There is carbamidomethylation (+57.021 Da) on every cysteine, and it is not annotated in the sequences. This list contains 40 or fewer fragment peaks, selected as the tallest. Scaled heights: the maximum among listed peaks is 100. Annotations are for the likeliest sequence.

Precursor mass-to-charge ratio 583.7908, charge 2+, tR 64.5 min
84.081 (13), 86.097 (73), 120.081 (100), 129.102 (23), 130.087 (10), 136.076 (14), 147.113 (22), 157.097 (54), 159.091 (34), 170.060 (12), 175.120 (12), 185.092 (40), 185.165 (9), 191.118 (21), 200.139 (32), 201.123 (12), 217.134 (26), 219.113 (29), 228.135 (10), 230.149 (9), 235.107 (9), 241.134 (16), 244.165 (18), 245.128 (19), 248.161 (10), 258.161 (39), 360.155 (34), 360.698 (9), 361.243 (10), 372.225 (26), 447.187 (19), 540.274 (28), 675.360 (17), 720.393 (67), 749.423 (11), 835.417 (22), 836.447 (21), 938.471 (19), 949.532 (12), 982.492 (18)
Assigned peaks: {"147.11": "y1", "248.16": "y2", "361.24": "y3", "720.39": "y6", "360.70": "y6(2+)", "835.42": "y7", "982.49": "y8", "540.27": "y9(2+)", "185.09": "b2", "447.19": "b4", "129.10": "y1-H2O", "130.09": "y1-NH3", "230.15": "y2-H2O", "157.10": "a2", "217.13": "internal-PF-CO", "245.13": "internal-PF", "360.16": "internal-PFD", "84.08": "imm K-NH3", "86.10": "imm L/I", "120.08": "imm F"}
Likeliest peptide: SPFDPFDLTK (prob. 0.99)
Mods: none
Monoisotopic mass: 1165.5655 Da
Precursor mass error: +1.3 ppm
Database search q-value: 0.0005
Protein: Catalase (PSYICH_LOCUS2330, A0A9P0CCJ7)
Cleavage: one end was not made by the enzyme

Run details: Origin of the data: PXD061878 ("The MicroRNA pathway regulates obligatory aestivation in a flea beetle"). The sample under study is from Psylliodes chrysocephalus. The sample: material: whole body, adult females (pool of 4). enzyme=trypsin. Measured on Q Exactive (HCD).